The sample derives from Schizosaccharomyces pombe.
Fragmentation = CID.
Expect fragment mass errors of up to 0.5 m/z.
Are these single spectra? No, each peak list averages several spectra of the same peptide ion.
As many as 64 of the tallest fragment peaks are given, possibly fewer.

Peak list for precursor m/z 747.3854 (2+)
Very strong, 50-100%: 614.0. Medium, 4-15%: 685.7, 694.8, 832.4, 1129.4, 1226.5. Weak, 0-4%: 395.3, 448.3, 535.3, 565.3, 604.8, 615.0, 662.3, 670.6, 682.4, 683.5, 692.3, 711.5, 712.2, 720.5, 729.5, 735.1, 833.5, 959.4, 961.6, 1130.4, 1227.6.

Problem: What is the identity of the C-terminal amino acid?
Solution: It is lysine (K).

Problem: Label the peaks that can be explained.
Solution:
448.3  y4
535.3  y5
832.4  y8
1129.4  y11
1226.5  y12
614.0  y12++
670.6  y13++
662.3  b7
959.4  b10
833.5  y8 isotope
1130.4  y11 isotope
1227.6  y12 isotope

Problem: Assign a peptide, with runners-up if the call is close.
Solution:
  GPLPPAEPAESPFGK (prob. 0.99)